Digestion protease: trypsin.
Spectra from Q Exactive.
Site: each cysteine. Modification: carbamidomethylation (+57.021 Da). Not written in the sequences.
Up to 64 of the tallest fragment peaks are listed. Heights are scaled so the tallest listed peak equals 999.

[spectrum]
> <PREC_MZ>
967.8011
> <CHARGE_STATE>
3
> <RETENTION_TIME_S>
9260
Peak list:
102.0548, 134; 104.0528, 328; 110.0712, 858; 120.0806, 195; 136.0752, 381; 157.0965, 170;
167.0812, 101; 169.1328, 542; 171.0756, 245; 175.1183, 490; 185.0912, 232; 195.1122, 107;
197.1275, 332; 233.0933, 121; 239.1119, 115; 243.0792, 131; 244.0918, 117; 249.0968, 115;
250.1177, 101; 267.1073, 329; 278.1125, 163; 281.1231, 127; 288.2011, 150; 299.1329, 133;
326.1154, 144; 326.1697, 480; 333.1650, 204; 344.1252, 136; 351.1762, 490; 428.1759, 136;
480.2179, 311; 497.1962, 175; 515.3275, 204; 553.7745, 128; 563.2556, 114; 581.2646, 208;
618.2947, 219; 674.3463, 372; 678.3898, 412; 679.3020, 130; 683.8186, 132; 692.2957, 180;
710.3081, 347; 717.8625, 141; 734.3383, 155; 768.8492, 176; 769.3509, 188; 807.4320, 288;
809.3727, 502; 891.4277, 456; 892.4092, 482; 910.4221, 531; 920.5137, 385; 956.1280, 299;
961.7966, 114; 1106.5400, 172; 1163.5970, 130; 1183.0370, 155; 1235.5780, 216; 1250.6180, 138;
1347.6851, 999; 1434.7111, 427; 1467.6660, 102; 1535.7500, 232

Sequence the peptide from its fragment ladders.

The 3+ precursor at m/z 967.8011 corresponds to a neutral mass of 2900.381 Da.

The y ladder begins at 19.018 (water plus a proton) and is read from the C-terminus:
y1 175.1183: +156.1005 = R
y2 288.2011: +113.0828 = L/I
y4 515.3275: +227.1264 = possibly A + R, or L/I + N, or Q + V
y5 678.3898: +163.0623 = Y
y6 807.4320: +129.0422 = E
y7 920.5137: +113.0817 = L/I
y9 1163.5970: +243.0833 = possibly D + Q, or E + N, or G + W
y10 1250.6180: +87.0210 = S
y11 1347.6851: +97.0671 = P
y12 1434.7111: +87.0260 = S
y13 1535.7500: +101.0389 = T
From the final y ion to the whole peptide (MH+): 1365.64 = unidentified residues

b ladder from the N-terminus, baseline proton = 1.007:
b ion 351.1762: +350.1689 = unidentified residues
b ion 480.2179: +129.0417 = E
b ion 581.2646: +101.0467 = T
b ion 710.3081: +129.0435 = E
b ion 809.3727: +99.0646 = V
b ion 910.4221: +101.0494 = T
b ion 1106.5400: +196.1179 = possibly P + V
b ion 1235.5780: +129.0380 = E
b ion 1467.6660: +232.0880 = possibly M + T

Between the cleavages of b 1235.5780 and y 1535.7500, by the precursor mass: 131.07 = M

From these steps alone: <gap 350.1689>ETEVT<gap 196.1179>EMTSPS<gap 243.0833>LEY<gap 227.1264>LR. Leu and Ile weigh the same, so both are written L.

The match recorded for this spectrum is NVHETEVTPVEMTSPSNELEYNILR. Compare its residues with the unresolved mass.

NVH accounts for the 350.1689 gap (calc. 350.170).
PV accounts for the 196.1179 gap (calc. 196.121).
NE accounts for the 243.0833 gap (calc. 243.086).
NI accounts for the 227.1264 gap (calc. 227.127).
Its calculated mass is 2900.386 Da, and the precursor gives 2900.381.

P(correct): 99%
Peaks accounted for: immonium E at 102.0548, immonium M at 104.0528, immonium H at 110.0712, immonium Y at 136.0752, int SP-CO at 157.0965, int SP-H2O at 167.0812, int PV-CO at 169.1328, y1 at 175.1183, int SP at 185.0912, int PV at 197.1275, int MT at 233.0933, int HE-CO at 239.1119, int NE at 244.0918, int HE-H2O at 249.0968, int YN-CO at 250.1177, int HE at 267.1073, int YN at 278.1125, int PSN-H2O at 281.1231, y2 at 288.2011, int PSN at 299.1329, int PVE at 326.1697, b3-H2O at 333.1650, b3 at 351.1762, int PSNE at 428.1759, b4 at 480.2179, int HETE at 497.1962, y4 at 515.3275, b10^2 at 553.7745, b5-H2O at 563.2556, b5 at 581.2646, b11^2 at 618.2947, y11^2 at 674.3463, y5 at 678.3898, b12^2 at 683.8186, b6-H2O at 692.2957, b6 at 710.3081, y12^2 at 717.8625, b13^2 at 734.3383, b14-H2O^2 at 768.8492, b14-H2O^2 isotope at 769.3509, y6 at 807.4320, b7 at 809.3727, b8-H2O at 892.4092, b8 at 910.4221, y7 at 920.5137, parent-H2O^3 at 961.7966, b10 at 1106.5400, y9 at 1163.5970, b11 at 1235.5780, y10 at 1250.6180, y11 at 1347.6851, y12 at 1434.7111, b13 at 1467.6660, y13 at 1535.7500